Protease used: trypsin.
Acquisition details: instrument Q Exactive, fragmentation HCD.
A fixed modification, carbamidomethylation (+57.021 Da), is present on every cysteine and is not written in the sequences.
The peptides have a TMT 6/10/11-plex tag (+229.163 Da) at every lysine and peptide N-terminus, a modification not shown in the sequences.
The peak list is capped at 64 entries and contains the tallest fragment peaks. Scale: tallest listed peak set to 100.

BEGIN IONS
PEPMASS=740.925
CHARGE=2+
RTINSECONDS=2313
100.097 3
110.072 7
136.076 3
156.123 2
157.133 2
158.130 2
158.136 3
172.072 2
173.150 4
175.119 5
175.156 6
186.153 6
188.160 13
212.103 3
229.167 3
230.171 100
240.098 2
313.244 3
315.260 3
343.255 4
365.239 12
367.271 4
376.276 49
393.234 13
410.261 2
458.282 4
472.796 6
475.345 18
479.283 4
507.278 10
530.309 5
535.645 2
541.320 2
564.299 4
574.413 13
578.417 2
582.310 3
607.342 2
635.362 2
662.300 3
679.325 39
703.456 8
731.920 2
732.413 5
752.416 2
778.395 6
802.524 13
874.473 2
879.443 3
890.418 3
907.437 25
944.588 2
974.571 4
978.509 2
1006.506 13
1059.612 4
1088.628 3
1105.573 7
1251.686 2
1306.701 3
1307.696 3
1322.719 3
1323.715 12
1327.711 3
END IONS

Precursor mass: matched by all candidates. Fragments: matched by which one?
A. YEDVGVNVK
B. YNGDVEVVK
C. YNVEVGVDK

Candidate B. How many b and y ions does each candidate match? 6 for A, 14 for B and 6 for C.

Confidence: 99%
Fragment matches: {"376.276": "y1", "475.345": "y2", "574.413": "y3", "703.456": "y4", "802.524": "y5", "974.571": "y7", "393.234": "b1", "507.278": "b2", "564.299": "b3", "679.325": "b4", "778.395": "b5", "907.437": "b6", "1006.506": "b7", "1105.573": "b8", "662.300": "b4-NH3", "890.418": "b6-NH3", "365.239": "a1", "479.283": "a2", "879.443": "a6", "978.509": "a7", "731.920": "prec-H2O²⁺", "732.413": "prec-NH3²⁺", "172.072": "int NG", "136.076": "imm(Y)", "230.171": "intact tag"}